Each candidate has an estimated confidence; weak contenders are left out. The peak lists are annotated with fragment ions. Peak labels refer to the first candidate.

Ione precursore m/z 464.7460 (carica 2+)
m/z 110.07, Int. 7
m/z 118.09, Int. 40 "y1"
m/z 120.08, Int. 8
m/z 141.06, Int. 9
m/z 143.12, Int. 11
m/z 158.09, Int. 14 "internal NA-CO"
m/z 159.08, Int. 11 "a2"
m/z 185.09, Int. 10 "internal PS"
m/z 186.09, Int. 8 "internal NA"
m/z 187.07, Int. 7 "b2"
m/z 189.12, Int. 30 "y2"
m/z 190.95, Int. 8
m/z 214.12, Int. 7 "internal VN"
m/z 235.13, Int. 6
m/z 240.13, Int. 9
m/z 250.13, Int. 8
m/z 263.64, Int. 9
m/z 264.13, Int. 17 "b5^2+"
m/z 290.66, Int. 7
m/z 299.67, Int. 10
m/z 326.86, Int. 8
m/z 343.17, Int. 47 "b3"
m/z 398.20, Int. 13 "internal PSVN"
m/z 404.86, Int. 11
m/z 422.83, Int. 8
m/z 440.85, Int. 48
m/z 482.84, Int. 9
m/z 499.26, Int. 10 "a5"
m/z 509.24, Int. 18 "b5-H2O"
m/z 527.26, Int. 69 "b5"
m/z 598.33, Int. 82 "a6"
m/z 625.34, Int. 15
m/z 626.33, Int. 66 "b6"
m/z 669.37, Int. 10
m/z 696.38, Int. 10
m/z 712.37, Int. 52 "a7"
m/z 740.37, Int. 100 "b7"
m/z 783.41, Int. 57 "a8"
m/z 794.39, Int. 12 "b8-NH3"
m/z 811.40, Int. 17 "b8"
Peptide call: DARPSVNAV
Chance of being right: 99%
Formula: C38H65N13O14; Monoisotopic mass: 927.4774 Da; Backbone bonds with an ion: 6 of 8; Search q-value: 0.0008; Precursor neutral mass: 927.477 Da

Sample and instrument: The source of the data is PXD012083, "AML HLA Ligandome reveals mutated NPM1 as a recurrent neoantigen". Taxon: Homo sapiens. Undigested sample; no protease applied. These are HCD spectra.